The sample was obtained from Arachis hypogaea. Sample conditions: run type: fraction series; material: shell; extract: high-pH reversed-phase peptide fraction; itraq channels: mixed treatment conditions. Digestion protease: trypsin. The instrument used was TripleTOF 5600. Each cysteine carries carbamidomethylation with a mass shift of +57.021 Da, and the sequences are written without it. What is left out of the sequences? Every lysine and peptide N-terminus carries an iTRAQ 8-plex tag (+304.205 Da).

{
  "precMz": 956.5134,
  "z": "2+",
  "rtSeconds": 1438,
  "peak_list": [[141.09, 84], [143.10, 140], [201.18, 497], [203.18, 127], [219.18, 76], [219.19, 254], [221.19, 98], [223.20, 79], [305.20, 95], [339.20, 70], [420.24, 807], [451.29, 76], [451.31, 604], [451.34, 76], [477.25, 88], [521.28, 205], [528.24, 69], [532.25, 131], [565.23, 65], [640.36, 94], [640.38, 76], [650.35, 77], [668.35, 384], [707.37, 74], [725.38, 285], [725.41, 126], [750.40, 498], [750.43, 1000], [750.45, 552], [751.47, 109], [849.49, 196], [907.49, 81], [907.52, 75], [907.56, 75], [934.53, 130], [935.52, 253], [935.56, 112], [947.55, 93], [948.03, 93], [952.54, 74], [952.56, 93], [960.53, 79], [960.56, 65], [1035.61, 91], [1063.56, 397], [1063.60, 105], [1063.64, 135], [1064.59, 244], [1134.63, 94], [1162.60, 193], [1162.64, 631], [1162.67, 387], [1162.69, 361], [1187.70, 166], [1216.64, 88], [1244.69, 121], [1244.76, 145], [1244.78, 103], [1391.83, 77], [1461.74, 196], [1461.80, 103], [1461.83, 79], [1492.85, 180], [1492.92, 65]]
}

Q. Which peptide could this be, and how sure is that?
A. DTFGPIQVPSDK
Probability correct: 99%

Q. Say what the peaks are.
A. y1+ at 451.31, y4+ at 750.43, y5+ at 849.49, y8+ at 1187.70, y11+ at 1492.85, b1+ at 420.24, b2+ at 521.28, b3+ at 668.35, b4+ at 725.38, b6+ at 935.52, b7+ at 1063.56, b8+ at 1162.64, b11+ at 1461.74, y6-NH3+ at 960.53, b3-H2O+ at 650.35, b4-H2O+ at 707.37, a3+ at 640.36, a6+ at 907.52, precursor-H2O++ at 947.55, precursor-NH3++ at 948.03, internal PIQ at 339.20

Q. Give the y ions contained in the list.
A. y1, y4, y5, y8 and y11.

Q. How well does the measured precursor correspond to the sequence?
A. Calculated m/z 956.5354 implies an error of -23.0 ppm.